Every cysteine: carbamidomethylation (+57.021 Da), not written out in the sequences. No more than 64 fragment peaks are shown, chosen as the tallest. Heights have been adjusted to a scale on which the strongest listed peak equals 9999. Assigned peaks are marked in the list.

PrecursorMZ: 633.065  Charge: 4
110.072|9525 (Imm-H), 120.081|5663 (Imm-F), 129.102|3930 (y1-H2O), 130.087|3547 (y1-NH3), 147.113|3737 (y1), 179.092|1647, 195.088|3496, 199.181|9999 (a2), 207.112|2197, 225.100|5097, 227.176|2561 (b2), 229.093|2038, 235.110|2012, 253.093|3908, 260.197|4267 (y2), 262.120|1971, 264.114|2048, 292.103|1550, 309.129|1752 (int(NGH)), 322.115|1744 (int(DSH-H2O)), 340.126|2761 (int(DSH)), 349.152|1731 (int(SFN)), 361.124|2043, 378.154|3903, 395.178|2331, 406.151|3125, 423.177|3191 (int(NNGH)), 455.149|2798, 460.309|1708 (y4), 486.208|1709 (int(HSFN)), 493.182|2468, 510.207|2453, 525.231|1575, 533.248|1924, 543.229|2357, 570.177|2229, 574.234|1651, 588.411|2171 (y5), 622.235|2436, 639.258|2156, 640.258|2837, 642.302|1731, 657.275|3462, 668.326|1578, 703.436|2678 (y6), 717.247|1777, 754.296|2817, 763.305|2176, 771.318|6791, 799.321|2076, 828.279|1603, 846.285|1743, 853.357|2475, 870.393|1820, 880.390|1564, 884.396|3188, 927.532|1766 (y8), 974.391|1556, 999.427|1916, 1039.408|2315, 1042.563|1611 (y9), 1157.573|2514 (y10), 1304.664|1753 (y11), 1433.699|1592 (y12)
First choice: IINNGHSFNVEFDDSHDKTVLK
Confidence: 99%
Runners-up: none close
PTMs: none | Monoisotopic mass: 2528.2296 Da | Share of listed intensity explained: 41% | Cleavages seen: 11 of 21 | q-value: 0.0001 | Protein match: Carbonic anhydrase 2 (CA2, P00919) | Residues: 59-80 | Observed mass: 2528.231 Da | Stretches of unproven order: N3-V10, S15-H16, T19-V20

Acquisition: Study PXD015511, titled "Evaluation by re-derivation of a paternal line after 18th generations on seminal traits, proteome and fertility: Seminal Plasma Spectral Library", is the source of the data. The material is from Oryctolagus cuniculus. Conditions of this sample: strain: paternal line R; material: seminal plasma; extract: 1D SDS-PAGE gel slices, in-gel trypsin digest. The peptides come from proteins digested with trypsin. Which instrument? TripleTOF 5600.